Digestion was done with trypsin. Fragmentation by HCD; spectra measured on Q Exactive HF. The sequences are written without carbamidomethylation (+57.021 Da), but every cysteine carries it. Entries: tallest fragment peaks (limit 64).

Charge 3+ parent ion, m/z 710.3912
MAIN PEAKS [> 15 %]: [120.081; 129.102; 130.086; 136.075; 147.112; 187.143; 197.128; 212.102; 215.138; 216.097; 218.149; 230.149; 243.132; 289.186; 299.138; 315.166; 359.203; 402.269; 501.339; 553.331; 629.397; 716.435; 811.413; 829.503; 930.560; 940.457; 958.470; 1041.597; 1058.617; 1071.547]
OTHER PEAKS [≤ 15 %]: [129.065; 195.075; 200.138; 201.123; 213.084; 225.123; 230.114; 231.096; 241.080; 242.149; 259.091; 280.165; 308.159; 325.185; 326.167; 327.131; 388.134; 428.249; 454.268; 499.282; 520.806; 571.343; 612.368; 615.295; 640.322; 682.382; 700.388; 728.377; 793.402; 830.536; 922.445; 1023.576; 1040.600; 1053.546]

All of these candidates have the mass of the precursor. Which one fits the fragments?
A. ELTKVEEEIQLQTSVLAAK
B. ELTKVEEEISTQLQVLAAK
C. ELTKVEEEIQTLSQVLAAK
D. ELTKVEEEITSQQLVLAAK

C.

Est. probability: 99%
Fragment annotation: 129.102 = y1-H2O, 130.086 = y1-NH3, 147.112 = y1, 200.138 = y2-H2O, 201.123 = y2-NH3, 212.102 = QT-H2O internal, 215.138 = a2, 216.097 = SQ internal, 218.149 = y2, 225.123 = b2-H2O, 230.114 = QT internal, 230.149 = TK internal, 231.096 = EE-CO internal, 241.080 = EE-H2O internal, 242.149 = IQ internal, 243.132 = b2, 259.091 = EE internal, 289.186 = y3, 315.166 = SQV internal, 326.167 = b3-H2O, 388.134 = EEE internal, 402.269 = y4, 428.249 = LSQV internal, 454.268 = b4-H2O, 501.339 = y5, 520.806 = y10-H2O++, 553.331 = b5-H2O, 571.343 = b5, 612.368 = y6-NH3, 629.397 = y6, 682.382 = b6-H2O, 700.388 = b6, 716.435 = y7, 811.413 = b7-H2O, 829.503 = y8, 930.560 = y9, 940.457 = b8-H2O, 958.470 = b8, 1040.600 = y10-H2O, 1041.597 = y10-NH3, 1053.546 = b9-H2O, 1058.617 = y10, 1071.547 = b9